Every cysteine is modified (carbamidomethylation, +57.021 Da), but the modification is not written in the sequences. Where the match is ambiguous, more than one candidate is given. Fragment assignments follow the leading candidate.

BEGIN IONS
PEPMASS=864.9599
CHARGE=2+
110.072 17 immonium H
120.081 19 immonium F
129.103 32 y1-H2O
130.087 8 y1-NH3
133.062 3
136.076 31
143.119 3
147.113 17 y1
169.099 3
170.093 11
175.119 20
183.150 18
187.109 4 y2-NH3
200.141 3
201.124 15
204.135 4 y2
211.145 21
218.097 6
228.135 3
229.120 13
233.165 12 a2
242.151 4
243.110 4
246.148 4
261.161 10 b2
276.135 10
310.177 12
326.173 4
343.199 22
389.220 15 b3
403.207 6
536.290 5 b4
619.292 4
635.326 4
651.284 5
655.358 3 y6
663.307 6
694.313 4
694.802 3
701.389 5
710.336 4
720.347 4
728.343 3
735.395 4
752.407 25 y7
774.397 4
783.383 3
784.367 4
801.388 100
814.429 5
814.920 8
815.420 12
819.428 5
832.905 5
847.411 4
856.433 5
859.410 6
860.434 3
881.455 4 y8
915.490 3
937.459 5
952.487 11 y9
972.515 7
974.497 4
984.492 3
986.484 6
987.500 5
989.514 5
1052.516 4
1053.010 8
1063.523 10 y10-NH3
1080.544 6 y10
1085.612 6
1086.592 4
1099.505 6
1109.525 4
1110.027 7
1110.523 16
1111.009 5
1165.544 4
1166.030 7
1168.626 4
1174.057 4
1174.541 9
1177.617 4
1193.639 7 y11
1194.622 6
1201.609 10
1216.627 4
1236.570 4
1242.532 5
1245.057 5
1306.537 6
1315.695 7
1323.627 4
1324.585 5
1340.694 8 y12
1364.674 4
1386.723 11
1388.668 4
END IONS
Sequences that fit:
  LFQFLQAEPHNSLGK 0.99
PTMs: none; Chemical formula: C80H121N21O22; Calculated mass: 1727.8995 Da; Mass error: +3.3 ppm; Cleavages seen: 10 of 14; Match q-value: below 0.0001; Organism: Homo sapiens; Order not fixed by the main ion series: L1-F2, H10-L13

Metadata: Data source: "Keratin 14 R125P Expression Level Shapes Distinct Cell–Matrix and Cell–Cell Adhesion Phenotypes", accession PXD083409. The sample under study is from Homo sapiens. The sample: material: integrin adhesion complexes from keratinocytes; time: 72 h culture; extract: DTBP-crosslinked integrin adhesion complex isolation, in-gel trypsin digestion. Protein cleavage by trypsin. Recorded on Q Exactive HF.